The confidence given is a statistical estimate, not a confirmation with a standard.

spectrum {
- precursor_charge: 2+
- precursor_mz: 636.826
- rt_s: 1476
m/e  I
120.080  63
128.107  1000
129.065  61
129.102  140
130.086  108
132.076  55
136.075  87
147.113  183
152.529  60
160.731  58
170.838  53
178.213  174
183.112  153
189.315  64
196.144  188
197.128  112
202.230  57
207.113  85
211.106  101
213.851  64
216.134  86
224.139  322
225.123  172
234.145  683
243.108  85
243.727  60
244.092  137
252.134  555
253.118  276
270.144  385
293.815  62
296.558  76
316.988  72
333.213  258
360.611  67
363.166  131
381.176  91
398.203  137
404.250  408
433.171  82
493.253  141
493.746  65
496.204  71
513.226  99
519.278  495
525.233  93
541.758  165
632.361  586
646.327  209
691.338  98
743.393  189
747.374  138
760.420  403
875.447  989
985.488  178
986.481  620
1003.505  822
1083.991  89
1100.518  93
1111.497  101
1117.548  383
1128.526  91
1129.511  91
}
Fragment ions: nothing assigned
Interpretation: no peptide assigned
Measured neutral mass: 1271.637 Da

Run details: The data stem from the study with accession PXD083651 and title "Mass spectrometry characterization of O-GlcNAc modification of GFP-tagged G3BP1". Species in the dataset: Homo sapiens and Rattus norvegicus. Sample details: strain: H9c2; material: cardiomyoblast cells, GFP-Trap eluate gel band; genotype: overexpression of human EGFP-G3BP1 (adenovirus); dose: MOI 50; time: 24 h after transduction; medium: DMEM with 10% fetal bovine serum; extract: GFP-Trap pull-down, in-gel trypsin digest; fraction: gel bands a-b (~79 kDa doublet). For digestion, trypsin was used. For these measurements the instrument was Orbitrap Fusion Lumos and fragmentation was done by HCD.